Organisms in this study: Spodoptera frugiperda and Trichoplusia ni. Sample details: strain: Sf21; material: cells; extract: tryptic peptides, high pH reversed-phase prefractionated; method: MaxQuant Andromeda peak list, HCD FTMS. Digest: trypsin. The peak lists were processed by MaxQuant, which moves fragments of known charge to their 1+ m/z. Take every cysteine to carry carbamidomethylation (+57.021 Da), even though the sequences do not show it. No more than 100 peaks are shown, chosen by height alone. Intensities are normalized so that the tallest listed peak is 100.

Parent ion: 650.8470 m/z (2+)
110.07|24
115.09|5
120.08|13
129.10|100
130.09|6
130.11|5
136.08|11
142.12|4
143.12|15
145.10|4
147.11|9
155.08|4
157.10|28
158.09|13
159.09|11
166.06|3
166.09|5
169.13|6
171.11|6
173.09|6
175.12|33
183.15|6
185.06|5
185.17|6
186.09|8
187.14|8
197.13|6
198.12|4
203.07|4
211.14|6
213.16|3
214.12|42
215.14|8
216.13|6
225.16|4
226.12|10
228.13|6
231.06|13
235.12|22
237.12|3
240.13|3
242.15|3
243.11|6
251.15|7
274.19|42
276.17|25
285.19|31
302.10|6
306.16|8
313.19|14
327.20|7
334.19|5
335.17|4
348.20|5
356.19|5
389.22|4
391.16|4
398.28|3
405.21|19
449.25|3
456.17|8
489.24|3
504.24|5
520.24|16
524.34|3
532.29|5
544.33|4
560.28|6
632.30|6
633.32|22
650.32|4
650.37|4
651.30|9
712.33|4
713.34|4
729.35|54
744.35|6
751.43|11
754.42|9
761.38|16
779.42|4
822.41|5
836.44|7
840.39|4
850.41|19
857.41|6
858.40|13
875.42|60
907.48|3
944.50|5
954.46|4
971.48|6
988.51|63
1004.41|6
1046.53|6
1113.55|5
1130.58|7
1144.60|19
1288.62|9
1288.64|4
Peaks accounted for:
175.12  y1 +R
276.17  y2 +T
405.21  y3 +E
520.24  y4 +D
633.32  y5 +L
761.38  y6 +Q
875.42  y7 +N
988.51  y8 +I
1144.60  y10 +GV
157.10  b2 +GV
214.12  b3 +G
313.19  b4 +V
158.09  y1-NH3
744.35  y6-NH3
857.41  y7-H2O
858.40  y7-NH3
971.48  y8-NH3
129.10  a2
285.19  a4
185.17  VI-CO internal
213.16  VI internal
228.13  IN internal
242.15  QL internal
243.11  NQ internal
327.20  VIN internal
356.19  INQ internal
130.11  a2 iso1
Peptide call: GVGVINQLDETR (firm, 99%)
PTMs: none
Precursor mass error: +0.9 ppm
Share of listed intensity explained: 50%
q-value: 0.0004
From protein: SFRICE_017301 (LOC118274282, A0A2H1W1Z1)
Protein positions: 15-26
Species: Spodoptera frugiperda
Measured neutral mass: 1299.679 Da
Residues whose order the peaks leave open: G1-V2